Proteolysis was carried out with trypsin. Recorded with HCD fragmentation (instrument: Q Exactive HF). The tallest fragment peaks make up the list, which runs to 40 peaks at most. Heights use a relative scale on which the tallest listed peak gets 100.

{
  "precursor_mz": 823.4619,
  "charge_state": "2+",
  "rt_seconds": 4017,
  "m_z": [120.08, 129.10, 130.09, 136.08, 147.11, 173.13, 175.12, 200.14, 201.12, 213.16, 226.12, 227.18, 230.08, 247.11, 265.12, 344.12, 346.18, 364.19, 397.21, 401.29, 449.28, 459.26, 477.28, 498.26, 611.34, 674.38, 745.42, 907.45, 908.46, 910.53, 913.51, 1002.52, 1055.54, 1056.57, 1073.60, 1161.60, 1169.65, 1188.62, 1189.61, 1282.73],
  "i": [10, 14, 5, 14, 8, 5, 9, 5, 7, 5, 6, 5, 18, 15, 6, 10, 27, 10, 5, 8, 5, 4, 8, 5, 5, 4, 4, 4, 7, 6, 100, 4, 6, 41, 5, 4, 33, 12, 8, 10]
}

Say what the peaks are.
ion	m/z
immonium Y	136.08
internal TV-CO	173.13
y1	175.12
internal TV	201.12
internal VI	213.16
internal IL	227.18
b2-H2O	247.11
b2	265.12
b3-H2O	346.18
b3	364.19
y3	401.29
a4	449.28
b4-H2O	459.26
b4	477.28
y6	674.38
y7	745.42
y9	913.51
y10	1056.57
y11	1169.65
y12	1282.73

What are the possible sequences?
1. YTVILE(+14.02)PAASADLLR, fairly high

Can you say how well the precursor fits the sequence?
The m/z should be 823.4616 in theory, so the error is +0.3 ppm.

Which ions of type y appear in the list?
y1, y3, y6, y7, y9, y10, y11 and y12.

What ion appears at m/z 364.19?
At m/z 364.19: b3, corresponding to the first 3 residues (YTV), charge 1+.

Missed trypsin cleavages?
The peptide contains none.